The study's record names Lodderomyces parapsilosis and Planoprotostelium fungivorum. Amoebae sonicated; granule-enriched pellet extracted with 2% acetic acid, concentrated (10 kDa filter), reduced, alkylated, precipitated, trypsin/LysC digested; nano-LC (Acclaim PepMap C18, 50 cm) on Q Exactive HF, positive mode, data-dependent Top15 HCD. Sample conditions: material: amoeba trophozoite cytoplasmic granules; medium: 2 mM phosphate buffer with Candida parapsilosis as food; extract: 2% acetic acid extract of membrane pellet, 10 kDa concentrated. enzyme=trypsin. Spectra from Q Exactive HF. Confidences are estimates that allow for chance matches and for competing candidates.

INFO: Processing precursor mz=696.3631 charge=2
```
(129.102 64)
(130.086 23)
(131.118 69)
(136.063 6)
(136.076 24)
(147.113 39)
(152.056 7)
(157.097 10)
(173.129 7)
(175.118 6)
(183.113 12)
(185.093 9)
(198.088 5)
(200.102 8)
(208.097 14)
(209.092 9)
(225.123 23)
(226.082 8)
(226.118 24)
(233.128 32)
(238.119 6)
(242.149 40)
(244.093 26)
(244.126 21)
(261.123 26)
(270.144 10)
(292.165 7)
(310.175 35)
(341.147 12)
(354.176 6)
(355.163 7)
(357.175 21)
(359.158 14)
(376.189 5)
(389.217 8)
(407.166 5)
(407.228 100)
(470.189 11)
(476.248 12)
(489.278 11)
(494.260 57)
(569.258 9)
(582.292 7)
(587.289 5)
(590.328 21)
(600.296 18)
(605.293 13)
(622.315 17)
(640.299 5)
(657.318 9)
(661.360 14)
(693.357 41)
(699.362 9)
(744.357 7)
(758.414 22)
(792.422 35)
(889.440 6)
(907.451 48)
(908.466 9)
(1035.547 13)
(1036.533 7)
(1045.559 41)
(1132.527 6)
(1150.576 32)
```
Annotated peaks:
407.228  y3
129.102  y1-H2O
494.260  y4
907.451  y8
693.357  y6
242.149  b2
147.113  y1
310.175  y2
792.422  y7
1150.576  y10
233.128  int. PY-CO
244.093  int. QD
261.123  int. PY
136.076  imm(Y)
225.123  b2-NH3
130.086  y1-NH3
357.175  b3
244.126  int. DK
600.296  b5
622.315  y5
359.158  int. DKD
1035.547  y9
605.293  y5-NH3
476.248  y4-H2O
157.097  int. SP-CO
185.093  int. SP
699.362  b6
200.102  int. AQ
389.217  y3-H2O
582.292  b5-H2O
292.165  y2-H2O
889.440  y8-H2O
Putative IDs:
1) LQDKDVAQSPYK: confident, 99%
Modified residues: none
Chemical formula: C61H98N16O21
Monoisotopic mass: 1390.7092 Da
Precursor mass error: +1.7 ppm
Bond coverage: 10 of 11
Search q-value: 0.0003
Protein's organism: Planoprotostelium fungivorum
Precursor neutral mass: 1390.712 Da